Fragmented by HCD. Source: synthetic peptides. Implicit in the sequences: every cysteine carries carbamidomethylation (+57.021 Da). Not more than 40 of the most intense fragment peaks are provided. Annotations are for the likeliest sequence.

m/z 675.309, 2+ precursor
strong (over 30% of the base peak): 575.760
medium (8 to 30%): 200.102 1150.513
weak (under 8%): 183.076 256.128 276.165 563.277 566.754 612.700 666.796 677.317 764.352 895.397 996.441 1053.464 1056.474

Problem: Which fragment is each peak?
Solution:
276.165 y_2 +TR
563.277 y_5 +GTE
677.317 y_6 +N
764.352 y_7 +S
895.397 y_8 +M
996.441 y_9 +T
1053.464 y_10 +G
1150.513 y_11 +P
575.760 y_11++
200.102 b_2 +AQ
566.754 y_11-H2O++
183.076 b_2-NH3
666.796 precursor-NH3++
256.128 internal-PGT

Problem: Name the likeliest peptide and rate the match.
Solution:
1. AQPGTMSNGTETR, probability 99%

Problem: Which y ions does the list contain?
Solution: y2, y5, y6, y7, y8, y9, y10 and y11.

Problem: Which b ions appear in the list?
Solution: b2.